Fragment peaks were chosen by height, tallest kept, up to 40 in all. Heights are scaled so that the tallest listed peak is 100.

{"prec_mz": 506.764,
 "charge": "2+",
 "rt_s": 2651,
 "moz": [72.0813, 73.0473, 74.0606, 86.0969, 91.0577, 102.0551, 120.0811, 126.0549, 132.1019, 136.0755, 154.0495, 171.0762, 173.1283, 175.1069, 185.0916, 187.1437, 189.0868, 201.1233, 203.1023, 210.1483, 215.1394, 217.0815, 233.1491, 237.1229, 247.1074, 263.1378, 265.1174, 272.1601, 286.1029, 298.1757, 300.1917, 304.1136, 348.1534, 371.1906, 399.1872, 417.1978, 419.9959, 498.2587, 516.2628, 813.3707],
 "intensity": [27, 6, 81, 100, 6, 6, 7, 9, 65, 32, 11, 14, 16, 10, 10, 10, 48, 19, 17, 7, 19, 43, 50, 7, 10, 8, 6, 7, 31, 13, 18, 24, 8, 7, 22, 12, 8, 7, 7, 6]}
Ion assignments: 132.1019 y1; 233.1491 y2; 217.0815 b2; 304.1136 b3; 417.1978 b4; 516.2628 b5; 215.1394 y2-H2O; 286.1029 b3-H2O; 399.1872 b4-H2O; 189.0868 a2; 173.1283 internal SL-CO; 175.1069 internal TT-CO; 185.0916 internal TT-H2O; 201.1233 internal SL; 203.1023 internal TT; 237.1229 internal YT-CO; 247.1074 internal YT-H2O; 263.1378 internal VY; 265.1174 internal YT; 300.1917 internal SLV; 72.0813 imm(V); 74.0606 imm(T); 86.0969 imm(L/I); 102.0551 imm(E); 136.0755 imm(Y)
Possible peptides:
1) SESLVYTTL (99%)
Formula: C45H73N9O17 | Theoretical neutral mass: 1011.5124 Da | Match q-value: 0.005 | Protein: Splicing factor 3B subunit 3 (SF3B3, Q15393) | Residues: 1114-1122 | Protein's organism: Homo sapiens | Order taken from the database: S1-E2, Y6-T7

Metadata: Sample species: Homo sapiens. The sample: material: kidney tumour tissue; clinical group: renal cell carcinoma; extract: HLA class I immunopeptides (W6/32 immunoprecipitation); fraction: 4. Which protease was used? None; the peptides were measured undigested. The instrument used was Q Exactive HF.